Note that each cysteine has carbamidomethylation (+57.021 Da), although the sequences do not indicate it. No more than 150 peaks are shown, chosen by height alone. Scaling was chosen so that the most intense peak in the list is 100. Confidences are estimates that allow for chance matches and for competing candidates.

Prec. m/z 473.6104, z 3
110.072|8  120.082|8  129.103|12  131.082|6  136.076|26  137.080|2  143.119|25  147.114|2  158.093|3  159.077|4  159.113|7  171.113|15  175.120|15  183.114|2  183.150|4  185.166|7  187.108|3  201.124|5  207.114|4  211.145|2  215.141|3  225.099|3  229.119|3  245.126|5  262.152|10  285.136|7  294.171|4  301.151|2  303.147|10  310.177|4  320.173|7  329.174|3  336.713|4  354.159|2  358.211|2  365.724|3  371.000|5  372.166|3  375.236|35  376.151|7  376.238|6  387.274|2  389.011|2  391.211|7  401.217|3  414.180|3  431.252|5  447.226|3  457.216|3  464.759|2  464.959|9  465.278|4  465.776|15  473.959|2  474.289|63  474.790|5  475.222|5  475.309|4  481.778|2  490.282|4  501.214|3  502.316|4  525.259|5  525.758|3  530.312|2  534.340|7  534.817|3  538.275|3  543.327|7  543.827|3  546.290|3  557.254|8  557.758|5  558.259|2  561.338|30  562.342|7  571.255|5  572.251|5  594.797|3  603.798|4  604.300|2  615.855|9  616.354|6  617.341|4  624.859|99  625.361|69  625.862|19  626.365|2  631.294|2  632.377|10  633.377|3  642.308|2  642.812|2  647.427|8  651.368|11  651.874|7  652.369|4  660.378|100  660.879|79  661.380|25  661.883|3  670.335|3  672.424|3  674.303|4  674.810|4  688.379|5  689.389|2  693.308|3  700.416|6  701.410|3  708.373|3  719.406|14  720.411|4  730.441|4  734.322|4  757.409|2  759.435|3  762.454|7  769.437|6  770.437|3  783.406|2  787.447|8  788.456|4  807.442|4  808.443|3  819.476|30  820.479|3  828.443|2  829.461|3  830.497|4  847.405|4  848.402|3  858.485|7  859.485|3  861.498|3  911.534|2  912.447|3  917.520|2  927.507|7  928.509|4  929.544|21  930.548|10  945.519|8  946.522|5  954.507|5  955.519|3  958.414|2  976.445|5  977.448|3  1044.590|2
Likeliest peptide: VAYRPISASVLSR (0.99)
Elemental formula: C63H107N19O18; Theoretical neutral mass: 1417.8041 Da; Matched intensity: 65%; Cleavages seen: 12 of 12; Protein: ATP synthase F(0) complex subunit C3, mitochondrial (ATP5MC3, P48201); Organism: Homo sapiens; Precursor neutral mass: 1417.809 Da; Order not shown by the fragments: none
Fragment assignments:
- y1, 175.120
- y2, 262.152
- y3, 375.236
- y5, 561.338
- y6, 632.377
- y7, 719.406
- y9, 929.544
- y9(2+), 465.278
- y10(2+), 543.327
- y11(2+), 624.859
- y12(2+), 660.378
- b2, 171.113
- b4, 490.282
- b5(2+), 294.171
- b6, 700.416
- b7, 787.447
- b8, 858.485
- b9, 945.519
- b10, 1044.590
- y1-NH3, 158.093
- y2-NH3, 245.126
- y3-NH3, 358.211
- y9-H2O, 911.534
- y10-NH3(2+), 534.817
- y11-H2O(2+), 615.855
- y12-H2O(2+), 651.368
- b7-H2O, 769.437
- b9-H2O, 927.507
- a2, 143.119
- a6, 672.424
- a8, 830.497
- a9, 917.520
- internal-SA-CO, 131.082
- internal-SA, 159.077
- internal-SV-CO, 159.113
- internal-IS-H2O, 183.114
- internal-PI-CO, 183.150
- internal-SV, 187.108
- internal-IS, 201.124
- internal-PI, 211.145
- internal-YR, 320.173
- internal-AYR, 391.211
- internal-YRPI, 530.312
- imm. Y, 136.076
- imm. Y M+1, 137.080
- y3 M+1, 376.238
- y10(2+) M+1, 543.827
- y5 M+1, 562.342
- y11-H2O(2+) M+1, 616.354
- y11(2+) M+1, 625.361
- y11(2+) M+2, 625.862
- y11(2+) M+3, 626.365
- y6 M+1, 633.377
- y12-H2O(2+) M+1, 651.874
- y12-H2O(2+) M+2, 652.369
- y12(2+) M+1, 660.879
- y12(2+) M+2, 661.380
- y12(2+) M+3, 661.883
- y7 M+1, 720.411
- b7-H2O M+1, 770.437
- b7 M+1, 788.456
- b8 M+1, 859.485
- b9-H2O M+1, 928.509
- y9 M+1, 930.548
- b9 M+1, 946.522

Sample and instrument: The sample was taken from Homo sapiens. The digest was prepared with trypsin. The experiment used HCD for fragmentation.